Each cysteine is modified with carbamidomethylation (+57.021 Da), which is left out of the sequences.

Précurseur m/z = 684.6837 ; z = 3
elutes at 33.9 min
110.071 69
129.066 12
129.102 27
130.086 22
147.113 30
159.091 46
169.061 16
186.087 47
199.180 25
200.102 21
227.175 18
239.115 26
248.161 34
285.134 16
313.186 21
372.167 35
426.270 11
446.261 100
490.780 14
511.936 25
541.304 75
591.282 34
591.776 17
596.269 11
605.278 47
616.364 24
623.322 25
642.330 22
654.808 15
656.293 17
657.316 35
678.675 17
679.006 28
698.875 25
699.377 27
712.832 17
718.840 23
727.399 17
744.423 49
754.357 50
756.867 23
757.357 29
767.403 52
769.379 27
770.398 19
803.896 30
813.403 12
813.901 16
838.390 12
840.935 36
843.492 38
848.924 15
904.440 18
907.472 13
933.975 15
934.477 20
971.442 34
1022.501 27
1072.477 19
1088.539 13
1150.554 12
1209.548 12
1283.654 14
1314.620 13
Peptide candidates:
1. GQWFHISDTHVQAVPTTK | confident, 99%
Precursor mass error: +3.3 ppm
Bond coverage: 14 of 17
Protein: Ubiquitin carboxyl-terminal hydrolase 16 (USP16, Q9Y5T5)
Residues: 791-808
Protein's organism: Homo sapiens
Precursor neutral mass: 2051.029 Da
Order not fixed by the main ion series: G1-Q2, S7-D8, P15-T16
Peak labels: 446.261: y4+; 541.304: y10++; 110.071: imm(H); 767.403: y14++; 754.357: b13++; 744.423: y7+; 186.087: b2+; 605.278: b10++; 159.091: imm(W); 843.492: y8+; 840.935: y15++; 372.167: b3+; 248.161: y2+; 971.442: b8+; 803.896: b14++; 147.113: y1+; 679.006: p-NH3+++; 699.377: y13++ isotope; 129.102: y1-H2O+; 769.379: b6+; 239.115: TH internal; 698.875: y13++; 616.364: y6+; 718.840: b12++; 642.330: y12++; 130.086: y1-NH3+; 200.102: QA internal; 934.477: y16++ isotope; 1072.477: b9+; 678.675: p-H2O+++; 727.399: y7-NH3+; 656.293: b5+; 285.134: FH internal; 169.061: b2-NH3+; 654.808: b11++; 933.975: y16++; 490.780: y9++; 1283.654: y12+; 838.390: b7-H2O+; 1209.548: b10+; 596.269: b10-H2O++

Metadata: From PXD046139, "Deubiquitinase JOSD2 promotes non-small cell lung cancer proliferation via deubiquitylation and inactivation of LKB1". Material from Homo sapiens was analysed. The proteins underwent trypsin digestion. Setup: Q Exactive Plus, HCD.